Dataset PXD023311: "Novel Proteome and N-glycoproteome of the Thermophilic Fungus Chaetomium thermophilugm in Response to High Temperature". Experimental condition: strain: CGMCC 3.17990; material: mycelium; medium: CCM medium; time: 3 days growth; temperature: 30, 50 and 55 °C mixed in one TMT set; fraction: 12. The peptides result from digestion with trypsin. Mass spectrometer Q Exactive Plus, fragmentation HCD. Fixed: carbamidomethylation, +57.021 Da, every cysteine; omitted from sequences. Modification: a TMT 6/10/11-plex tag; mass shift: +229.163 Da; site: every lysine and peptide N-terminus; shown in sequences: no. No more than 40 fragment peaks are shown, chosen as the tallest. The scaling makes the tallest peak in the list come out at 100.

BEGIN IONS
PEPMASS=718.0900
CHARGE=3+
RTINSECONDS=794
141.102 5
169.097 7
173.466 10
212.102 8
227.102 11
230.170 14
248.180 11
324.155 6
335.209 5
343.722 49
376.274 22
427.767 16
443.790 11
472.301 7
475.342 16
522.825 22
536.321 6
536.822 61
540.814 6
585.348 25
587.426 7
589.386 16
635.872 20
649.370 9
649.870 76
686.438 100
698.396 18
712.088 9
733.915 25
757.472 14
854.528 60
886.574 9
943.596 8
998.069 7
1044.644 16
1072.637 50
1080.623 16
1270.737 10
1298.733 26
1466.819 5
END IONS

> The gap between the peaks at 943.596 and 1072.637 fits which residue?
The spacing of 129.041 matches glutamate (E), whose residue mass is 129.043.

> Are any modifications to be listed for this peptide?
No, nothing to report.

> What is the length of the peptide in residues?
Peptide length = 14 residues.

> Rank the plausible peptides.
KVAEGEPEPAPNVK (prob. 0.99)

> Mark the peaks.
internal-PA-CO = 141.102, internal-PA = 169.097, internal-PN = 212.102, internal-EP = 227.102, whole tag = 230.170, internal-PEP = 324.155, y4-NH3^2 = 335.209, y4^2 = 343.722, y1 = 376.274, y6^2 = 427.767, b4^2 = 443.790, b5^2 = 472.301, y2 = 475.342, b6^2 = 536.822, y8^2 = 540.814, b7^2 = 585.348, b1 = 587.426, y3 = 589.386, b8^2 = 649.870, y4 = 686.438, b9^2 = 698.396, p-H2O^3 = 712.088, b10^2 = 733.915, y5 = 757.472, y6 = 854.528, b4 = 886.574, b5 = 943.596, a6 = 1044.644, b6 = 1072.637, y8 = 1080.623, a8 = 1270.737, b8 = 1298.733, b10 = 1466.819

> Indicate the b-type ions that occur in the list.
b1, b4, b5, b6, b7, b8, b9 and b10.